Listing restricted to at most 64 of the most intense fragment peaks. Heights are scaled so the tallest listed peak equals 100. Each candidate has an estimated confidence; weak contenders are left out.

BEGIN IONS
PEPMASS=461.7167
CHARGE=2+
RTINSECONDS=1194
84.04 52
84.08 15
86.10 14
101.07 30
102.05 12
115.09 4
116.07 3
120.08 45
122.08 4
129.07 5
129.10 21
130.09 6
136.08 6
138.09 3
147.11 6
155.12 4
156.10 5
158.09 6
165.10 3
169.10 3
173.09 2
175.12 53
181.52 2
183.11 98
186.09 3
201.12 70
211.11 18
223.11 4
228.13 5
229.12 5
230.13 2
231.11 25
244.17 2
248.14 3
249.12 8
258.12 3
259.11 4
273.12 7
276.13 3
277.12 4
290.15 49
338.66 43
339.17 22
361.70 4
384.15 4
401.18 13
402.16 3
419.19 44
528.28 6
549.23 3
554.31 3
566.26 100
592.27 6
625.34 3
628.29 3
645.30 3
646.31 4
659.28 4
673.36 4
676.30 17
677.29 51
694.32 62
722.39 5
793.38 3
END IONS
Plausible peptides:
#1 EVQFEDR | almost certain
Modifications: none | Molecular formula: C39H59N11O15 | Theoretical neutral mass: 921.4192 Da | Explained intensity: 72% | Bond coverage: 6 of 6 | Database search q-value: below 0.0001 | Protein match: Ras-related protein Rab7 (P31022) | Protein positions: 49-55
Marked peaks: imm E-H2O (84.04), imm Q (101.07), a1 (102.05), imm F (120.08), y1-NH3 (158.09), y1 (175.12), a2 (201.12), b2-H2O (211.11), int VQ (228.13), b2 (229.12), int QF-CO (248.14), int FE-CO (249.12), int FE-H2O (259.11), y2-NH3 (273.12), int QF (276.13), int FE (277.12), y2 (290.15), y5-H2O²⁺ (338.66), b3-H2O (339.17), y3-H2O (401.18), y3-NH3 (402.16), y3 (419.19), y4-NH3 (549.23), y4 (566.26), y5-H2O (676.30), y5-NH3 (677.29), y5 (694.32), y6 (793.38)

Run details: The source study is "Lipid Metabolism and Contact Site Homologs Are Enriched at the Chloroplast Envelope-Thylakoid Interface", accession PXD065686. The sample analysed here came from Lathyrus oleraceus. Sample conditions: material: chloroplast membrane fraction; extract: sucrose gradient membrane fraction, in-gel tryptic digest. Proteolytic enzyme: trypsin. What were the spectra measured on? Orbitrap Eclipse.